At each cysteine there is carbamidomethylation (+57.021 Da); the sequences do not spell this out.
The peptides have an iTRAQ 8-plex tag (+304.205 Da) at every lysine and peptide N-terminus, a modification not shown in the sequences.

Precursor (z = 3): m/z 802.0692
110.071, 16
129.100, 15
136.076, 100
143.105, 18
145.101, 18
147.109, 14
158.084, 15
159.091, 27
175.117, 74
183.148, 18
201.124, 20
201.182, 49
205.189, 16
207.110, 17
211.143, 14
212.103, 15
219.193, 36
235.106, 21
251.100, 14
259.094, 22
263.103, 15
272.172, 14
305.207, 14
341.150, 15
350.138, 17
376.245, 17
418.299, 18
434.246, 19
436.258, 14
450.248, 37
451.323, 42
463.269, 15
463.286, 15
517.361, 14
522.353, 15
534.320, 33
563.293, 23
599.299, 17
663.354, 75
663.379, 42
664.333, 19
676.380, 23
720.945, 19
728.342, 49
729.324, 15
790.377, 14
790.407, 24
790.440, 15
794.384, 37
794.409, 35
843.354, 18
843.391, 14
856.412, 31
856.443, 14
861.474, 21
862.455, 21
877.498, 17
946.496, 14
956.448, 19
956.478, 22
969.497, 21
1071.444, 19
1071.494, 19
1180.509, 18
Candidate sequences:
  EELNAISGPNEFAEFYNR (90%)
Elemental formula: C100[13C]7H158N27[15N]O35
Calculated monoisotopic mass: 2403.1650 Da
Precursor error: +8.6 ppm
Matched intensity: 24%
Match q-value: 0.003
Protein match: Matrin-type domain-containing protein (SF3A3, A0ABI8AKW4)
Location: 70-87
Precursor neutral mass: 2403.186 Da
Residues whose order the peaks leave open: E1-E2, I6-A13, F15-N17
Matched peaks: 136.076: imm. Y, 175.117: y1, 341.150: int PNE, 563.293: b2, 599.299: y4, 676.380: b3, 728.342: y5, 790.440: b4, 856.412: y15-17(2+), 861.474: b5

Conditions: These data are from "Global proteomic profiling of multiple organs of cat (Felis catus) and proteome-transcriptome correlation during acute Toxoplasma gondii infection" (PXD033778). Sample organism: Felis catus. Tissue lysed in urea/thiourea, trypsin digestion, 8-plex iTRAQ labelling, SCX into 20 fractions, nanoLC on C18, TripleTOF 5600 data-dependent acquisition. Sample conditions: time: 7 days post-infection. Protease used: trypsin. The mass spectrometer was TripleTOF 5600.